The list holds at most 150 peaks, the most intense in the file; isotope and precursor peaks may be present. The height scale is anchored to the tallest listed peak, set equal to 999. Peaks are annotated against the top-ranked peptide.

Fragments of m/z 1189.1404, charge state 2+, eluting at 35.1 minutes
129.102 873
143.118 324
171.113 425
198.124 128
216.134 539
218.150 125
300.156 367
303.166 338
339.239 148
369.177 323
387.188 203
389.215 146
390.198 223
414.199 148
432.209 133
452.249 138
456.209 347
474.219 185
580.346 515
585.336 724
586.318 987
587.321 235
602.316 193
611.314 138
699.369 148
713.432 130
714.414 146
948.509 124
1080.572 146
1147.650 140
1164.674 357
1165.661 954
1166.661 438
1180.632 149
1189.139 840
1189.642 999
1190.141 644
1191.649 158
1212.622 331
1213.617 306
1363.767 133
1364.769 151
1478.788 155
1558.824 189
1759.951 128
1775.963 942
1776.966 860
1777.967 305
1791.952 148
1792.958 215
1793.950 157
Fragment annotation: 218.15 = y2; 390.20 = y4; 586.32 = y6; 714.41 = y7; 1165.66 = y12; 1478.79 = y15; 1775.96 = y18; 171.11 = b2; 300.16 = b3; 387.19 = b4; 474.22 = b5; 602.32 = b6; 699.37 = b7; 1212.62 = b12; 1791.95 = b18; 1080.57 = b22++; 129.10 = y1-H2O; 1147.65 = y12-H2O; 369.18 = b4-H2O; 456.21 = b5-H2O; 143.12 = a2; 1180.63 = precursor-NH3++; 1189.14 = precursor++; 198.12 = SK-H2O internal; 216.13 = SK internal; 303.17 = SSK internal; 339.24 = KPL internal; 432.21 = ESSK internal; 452.25 = PSGPL internal; 580.35 = PSGPLK internal; 611.31 = PLSNAQ internal; 587.32 = y6 13C; 1166.66 = y12 13C; 1189.64 = precursor++ 13C; 1190.14 = precursor++ 13C2; 1213.62 = b12 13C; 1776.97 = y18 13C; 1777.97 = y18 13C2; 1792.96 = b18 13C; 1793.95 = b18 13C2
Ranking:
1) AVESSKPLSNAQPSGPLKPVGN(deam)AK, 0.98
Mods: deamidation on N22
Formula: C103H173N29O35
Precursor error: +0.6 ppm
Matched intensity: 86%
Backbone bonds with an ion: 12 of 23
Measured neutral mass: 2376.266 Da
Residues whose order the peaks leave open: A1-V2, L8-S9, N10-Q12, P13-L17, P19-V20, G21-N22, A23-K24

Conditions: organism=Homo sapiens. Recorded for this sample: clinical group: histologically normal; time: adult; material: urinary bladder; extract: basic reversed-phase peptide fractionation; method: basic reversed-phase fractionation, LTQ Orbitrap Elite; fraction: 04. For digestion, trypsin was used. Fragmentation was carried out by HCD.